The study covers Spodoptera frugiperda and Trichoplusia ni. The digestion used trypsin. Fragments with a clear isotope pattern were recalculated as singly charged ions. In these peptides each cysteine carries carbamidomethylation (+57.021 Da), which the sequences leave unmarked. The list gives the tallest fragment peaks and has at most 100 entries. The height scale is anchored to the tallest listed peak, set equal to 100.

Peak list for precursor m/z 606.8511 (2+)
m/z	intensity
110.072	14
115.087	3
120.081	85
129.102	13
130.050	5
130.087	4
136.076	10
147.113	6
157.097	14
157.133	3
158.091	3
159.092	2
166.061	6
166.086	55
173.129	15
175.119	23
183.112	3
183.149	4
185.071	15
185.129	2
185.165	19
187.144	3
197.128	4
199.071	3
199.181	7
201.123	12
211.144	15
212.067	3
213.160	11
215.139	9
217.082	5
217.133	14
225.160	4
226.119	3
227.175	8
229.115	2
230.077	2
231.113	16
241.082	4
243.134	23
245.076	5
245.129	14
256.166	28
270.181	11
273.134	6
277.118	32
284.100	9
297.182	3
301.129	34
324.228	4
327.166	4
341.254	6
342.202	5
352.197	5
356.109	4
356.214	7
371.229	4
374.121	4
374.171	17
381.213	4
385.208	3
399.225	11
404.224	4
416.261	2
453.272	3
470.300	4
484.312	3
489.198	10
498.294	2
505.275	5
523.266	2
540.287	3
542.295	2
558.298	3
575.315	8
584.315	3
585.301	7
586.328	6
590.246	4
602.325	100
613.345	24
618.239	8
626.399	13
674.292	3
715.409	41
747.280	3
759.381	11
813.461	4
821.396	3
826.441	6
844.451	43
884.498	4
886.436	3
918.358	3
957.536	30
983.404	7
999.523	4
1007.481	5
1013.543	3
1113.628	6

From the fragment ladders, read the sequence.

Precursor at m/z 606.8511 and 2+, hence neutral mass 1211.688 Da.

y series read C-terminus first; origin at water plus a proton (19.018):
y1 175.119: +156.101 = R
y 404.224: +229.105 = a gap consistent with Q + T
y 505.275: +101.051 = T
y 602.325: +97.050 = P
y 715.409: +113.084 = L/I
y 844.451: +129.042 = E
y 957.536: +113.085 = L/I
y 1113.628: +156.092 = a gap consistent with R, or G + V
Subtract the last y ion from the whole peptide (MH+): 99.07 = V

b series, read from the N-terminus, beginning at a proton (1.007):
b 157.097: +156.090 = a gap consistent with R, or G + V
b 256.166: +99.069 = V
b 498.294: +242.128 = a gap consistent with E + L/I, or K + N

b 157.097 plus y 1113.628 differs from the neutral mass plus two protons by 57.02 = G

Putting the steps together: VGVLELPT[gap 229.105]R. This is not a full sequence. L stands for leucine or isoleucine, which have the same mass.

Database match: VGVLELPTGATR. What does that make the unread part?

The gap of 229.105 is GAT, calculated 229.106.
Its calculated mass is 1211.687 Da, and the precursor gives 1211.688.

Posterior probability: 99%
Ions assigned: {"a2": 129.102, "b2": 157.097, "y1-NH3": 158.091, "y1": 175.119, "b3": 256.166, "internal-GVL": 270.181, "internal-PTGA": 327.166, "internal-VLE": 342.202, "internal-GVLE": 399.225, "y4": 404.224, "internal-LELP": 453.272, "a5": 470.300, "b5": 498.294, "y5": 505.275, "y6-H2O": 584.315, "y6-NH3": 585.301, "y6": 602.325, "y7": 715.409, "y8-H2O": 826.441, "y8": 844.451, "y9": 957.536, "y11": 1113.628}